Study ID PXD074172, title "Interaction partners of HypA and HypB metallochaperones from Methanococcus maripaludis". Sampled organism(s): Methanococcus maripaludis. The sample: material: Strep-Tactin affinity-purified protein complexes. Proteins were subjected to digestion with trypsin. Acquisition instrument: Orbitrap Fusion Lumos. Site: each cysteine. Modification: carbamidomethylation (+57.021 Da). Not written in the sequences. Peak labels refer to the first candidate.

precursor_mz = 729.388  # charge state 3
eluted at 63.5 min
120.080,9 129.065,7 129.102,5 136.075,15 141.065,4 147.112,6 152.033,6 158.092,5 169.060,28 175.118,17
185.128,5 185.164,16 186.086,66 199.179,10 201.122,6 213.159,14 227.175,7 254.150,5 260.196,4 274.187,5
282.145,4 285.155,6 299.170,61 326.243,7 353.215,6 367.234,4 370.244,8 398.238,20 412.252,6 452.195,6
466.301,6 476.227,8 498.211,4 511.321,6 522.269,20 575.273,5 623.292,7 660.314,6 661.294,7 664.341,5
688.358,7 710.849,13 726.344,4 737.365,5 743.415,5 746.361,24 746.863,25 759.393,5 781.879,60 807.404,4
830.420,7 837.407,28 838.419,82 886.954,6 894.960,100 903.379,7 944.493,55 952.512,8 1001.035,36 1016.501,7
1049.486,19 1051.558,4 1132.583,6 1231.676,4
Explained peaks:
| m/z | ion |
|---|---|
| 158.09 | a2 |
| 169.06 | b2-NH3 |
| 175.12 | y1 |
| 185.13 | internal LA |
| 185.16 | internal LV-CO |
| 186.09 | b2 |
| 199.18 | internal IL-CO |
| 201.12 | internal SI |
| 213.16 | internal LV |
| 227.18 | internal IL |
| 282.15 | b3-NH3 |
| 299.17 | b3 |
| 326.24 | internal LVI |
| 370.24 | a4 |
| 398.24 | b4 |
| 511.32 | b5 |
| 522.27 | y4 |
| 660.31 | y11(2+) |
| 710.85 | y12(2+) |
| 737.37 | y13-H2O(2+) |
| 746.36 | y13(2+) |
| 746.86 | y13(2+) isotope |
| 781.88 | y14(2+) |
| 837.41 | y7 |
| 838.42 | y15(2+) |
| 894.96 | y16(2+) |
| 944.49 | y17(2+) |
| 1001.04 | y18(2+) |
| 1049.49 | y9 |
Sequence: GQLVILAATNRPDSIDM[+31.9898]ALR - highly likely
Mods: dioxidation on M17 | Formula: C92H160N28O31S | Monoisotopic mass: 2185.1525 Da | Intensity explained: 78% | Backbone bonds with an ion: 12 of 19 | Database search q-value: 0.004 | Observed mass: 2185.142 Da | Stretches of unproven order: G1-Q2, N10-R11, P12-D13, S14-D16, M17-L19